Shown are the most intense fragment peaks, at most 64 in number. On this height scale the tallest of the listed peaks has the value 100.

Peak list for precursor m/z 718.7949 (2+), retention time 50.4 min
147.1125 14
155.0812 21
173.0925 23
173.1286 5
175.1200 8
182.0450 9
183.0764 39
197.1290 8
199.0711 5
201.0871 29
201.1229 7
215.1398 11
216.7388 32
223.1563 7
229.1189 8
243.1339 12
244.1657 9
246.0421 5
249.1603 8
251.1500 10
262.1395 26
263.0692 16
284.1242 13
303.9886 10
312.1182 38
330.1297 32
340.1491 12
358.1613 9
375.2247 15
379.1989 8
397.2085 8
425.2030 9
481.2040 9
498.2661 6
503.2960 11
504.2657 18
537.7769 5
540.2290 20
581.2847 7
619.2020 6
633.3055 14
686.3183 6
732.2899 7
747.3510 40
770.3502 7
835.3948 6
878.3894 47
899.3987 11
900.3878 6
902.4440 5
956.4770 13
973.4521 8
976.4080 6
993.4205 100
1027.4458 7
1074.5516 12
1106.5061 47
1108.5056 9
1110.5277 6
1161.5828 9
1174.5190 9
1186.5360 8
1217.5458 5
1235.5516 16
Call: DM[+15.9949]FQETM[+15.9949]EAFR
Confidence: 90%
PTMs: oxidation on M2 and oxidation on M7
Protein: Myosin-9 (MYH9, F1MQ37)
Residues: 317-327
Protein's organism: Bos taurus
Annotated peaks: 175.1200 [y1], 199.0711 [b2-64], 263.0692 [b2], 504.2657 [y4-18], 770.3502 [y6], 835.3948 [y7-64], 899.3987 [y7], 1027.4458 [y8], 1110.5277 [y9-64], 1174.5190 [y9]
Probably co-isolated: EAELDMNEELDK, 2+, precursor 718.32. Ions: 147.1125 [y1], 201.0871 [b2], 262.1395 [y2], 330.1297 [b3], 375.2247 [y3], 633.3055 [y5], 747.3510 [y6], 878.3894 [y7], 993.4205 [y8], 1106.5061 [y9], 1235.5516 [y10]

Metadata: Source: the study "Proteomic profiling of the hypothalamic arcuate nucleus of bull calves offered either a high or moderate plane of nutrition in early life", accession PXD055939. Origin (species): Bos taurus. Experimental condition: material: hypothalamic arcuate nucleus. Proteolytic enzyme: trypsin. Mass spectrometer: Q Exactive HF. Fragmentation method: HCD.